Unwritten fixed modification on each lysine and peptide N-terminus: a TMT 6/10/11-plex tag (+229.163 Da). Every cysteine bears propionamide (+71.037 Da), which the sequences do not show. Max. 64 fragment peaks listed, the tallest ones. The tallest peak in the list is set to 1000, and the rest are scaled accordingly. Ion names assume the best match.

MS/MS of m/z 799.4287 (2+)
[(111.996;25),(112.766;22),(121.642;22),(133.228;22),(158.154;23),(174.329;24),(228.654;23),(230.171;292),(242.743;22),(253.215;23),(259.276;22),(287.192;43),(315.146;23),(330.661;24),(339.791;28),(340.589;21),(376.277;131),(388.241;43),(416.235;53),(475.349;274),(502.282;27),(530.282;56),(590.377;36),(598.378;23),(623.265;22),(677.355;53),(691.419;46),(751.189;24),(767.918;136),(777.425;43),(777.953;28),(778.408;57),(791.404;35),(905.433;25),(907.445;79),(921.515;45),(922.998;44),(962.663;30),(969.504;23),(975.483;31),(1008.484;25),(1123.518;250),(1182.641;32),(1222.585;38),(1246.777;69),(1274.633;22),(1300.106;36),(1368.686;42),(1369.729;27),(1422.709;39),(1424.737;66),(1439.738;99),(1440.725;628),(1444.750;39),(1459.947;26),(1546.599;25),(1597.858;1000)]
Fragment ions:
- 376.277: y1
- 475.349: y2
- 590.377: y3
- 691.419: y4
- 921.515: y6
- 1182.641: y8
- 287.192: b1
- 416.235: b2
- 530.282: b3
- 677.355: b4
- 778.408: b5
- 907.445: b6
- 1008.484: b7
- 1123.518: b8
- 1222.585: b9
- 388.241: a2
- 502.282: a3
- 1597.858: prec
- 230.171: whole tag
Putative IDs:
#1 GENFTETDVK [high, 99%]
Modifications: only the fixed ones; Elemental formula: C64[13C]8H114N14[15N]2O24; Calculated mass: 1596.8401 Da; Precursor error: +1.7 ppm; Explained intensity: 58%; Cleavages seen: 9 of 9

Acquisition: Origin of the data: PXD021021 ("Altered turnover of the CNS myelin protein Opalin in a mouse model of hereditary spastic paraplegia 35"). Source organism: Mus musculus. The study asks how loss of fatty acid 2-hydroxylase (FA2H), the cause of spastic paraplegia 35, changes the protein make-up of central nervous system myelin. Brain myelin from wild-type and FA2H knockout mice aged 6, 13 and 17 months was compared by TMT-labelled quantitative proteomics. Sample details: material: brain myelin; mixed conditions: wild type and FA2H knockout at 6, 13 and 17 months. The protein sample was treated with trypsin for digestion. What were the spectra measured on? LTQ Orbitrap Velos. Multiply charged fragments may be listed at their singly charged m/z, since the data were charge-deconvoluted.